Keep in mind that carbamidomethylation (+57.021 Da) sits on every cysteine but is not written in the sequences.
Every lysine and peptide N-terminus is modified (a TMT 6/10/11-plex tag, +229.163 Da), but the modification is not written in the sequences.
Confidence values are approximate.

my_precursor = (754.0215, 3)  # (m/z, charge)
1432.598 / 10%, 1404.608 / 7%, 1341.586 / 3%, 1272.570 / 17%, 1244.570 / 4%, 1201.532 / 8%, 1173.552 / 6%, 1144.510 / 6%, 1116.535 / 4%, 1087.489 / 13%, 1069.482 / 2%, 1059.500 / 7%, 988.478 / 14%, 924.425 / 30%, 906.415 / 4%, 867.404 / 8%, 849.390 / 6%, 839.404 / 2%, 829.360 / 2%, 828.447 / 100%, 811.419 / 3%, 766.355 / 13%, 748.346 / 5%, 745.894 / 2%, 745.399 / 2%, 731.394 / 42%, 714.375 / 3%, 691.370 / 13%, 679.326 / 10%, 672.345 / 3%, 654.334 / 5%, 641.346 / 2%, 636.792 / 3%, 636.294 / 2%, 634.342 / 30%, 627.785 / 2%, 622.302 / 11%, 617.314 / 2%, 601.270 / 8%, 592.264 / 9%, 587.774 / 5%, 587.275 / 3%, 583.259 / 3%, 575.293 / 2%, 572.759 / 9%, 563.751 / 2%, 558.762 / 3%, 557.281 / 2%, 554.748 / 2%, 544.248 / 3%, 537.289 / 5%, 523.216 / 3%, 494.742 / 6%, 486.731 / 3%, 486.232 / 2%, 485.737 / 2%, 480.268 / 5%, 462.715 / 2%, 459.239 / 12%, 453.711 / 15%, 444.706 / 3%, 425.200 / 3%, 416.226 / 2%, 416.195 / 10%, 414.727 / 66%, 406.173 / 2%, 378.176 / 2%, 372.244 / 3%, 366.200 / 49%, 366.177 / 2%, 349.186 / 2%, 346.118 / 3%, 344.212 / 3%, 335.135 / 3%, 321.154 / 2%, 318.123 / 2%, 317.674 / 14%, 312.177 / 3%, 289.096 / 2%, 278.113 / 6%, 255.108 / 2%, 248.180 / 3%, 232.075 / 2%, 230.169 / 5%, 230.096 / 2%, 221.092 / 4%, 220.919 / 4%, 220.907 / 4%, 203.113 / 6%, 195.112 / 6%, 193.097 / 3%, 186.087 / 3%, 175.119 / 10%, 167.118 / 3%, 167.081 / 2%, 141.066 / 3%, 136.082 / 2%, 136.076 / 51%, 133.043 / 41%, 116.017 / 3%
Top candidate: NDYGSTGYGGACPPPGPAHR (almost certain)
Calculated monoisotopic mass: 2259.0330 Da | Mass error: +4.3 ppm | Share of listed intensity explained: 80% | Backbone bonds with an ion: 18 of 19 | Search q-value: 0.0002 | Organism: Oceanidesulfovibrio marinus
Fragment matches: 133.043 Imm-C(cam); 136.076 Imm-Y; 167.118 int. PP-CO; 175.119 y1; 186.087 int. GGA; 193.097 int. YG-CO; 195.112 int. PP; 221.092 int. YG; 230.169 whole tag; 232.075 int. AC; 278.113 int. GYG; 289.096 int. GAC; 312.177 y2; 317.674 y6++; 335.135 int. GYGG; 344.212 b1; 346.118 int. GGAC; 349.186 int. PPPG; 366.200 y7++; 414.727 y8++; 459.239 b2; 480.268 y4; 486.232 y9-NH3++; 494.742 y9++; 537.289 y5; 557.281 int. PPGPAH; 601.270 y18+++; 617.314 y6-NH3; 622.302 b3; 634.342 y6; 679.326 b4; 731.394 y7; 748.346 p-NH3+++; 766.355 b5; 811.419 y8-NH3; 828.447 y8; 839.404 a6; 849.390 b6-H2O; 867.404 b6; 906.415 b7-H2O; 924.425 b7; 988.478 y9; 1059.500 a8; 1069.482 b8-H2O; 1087.489 b8; 1116.535 y11; 1144.510 b9; 1173.552 y12; 1201.532 b10; 1244.570 a11; 1272.570 b11; 1404.608 a12; 1432.598 b12

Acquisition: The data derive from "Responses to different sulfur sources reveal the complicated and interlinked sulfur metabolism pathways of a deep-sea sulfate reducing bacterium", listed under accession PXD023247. Organism: Oceanidesulfovibrio marinus. Conditions of this sample: run type: fraction series; strain: CS1; material: cells. Proteins were subjected to digestion with trypsin. The fragmentation method was HCD, and the measurements were made on Q Exactive Plus.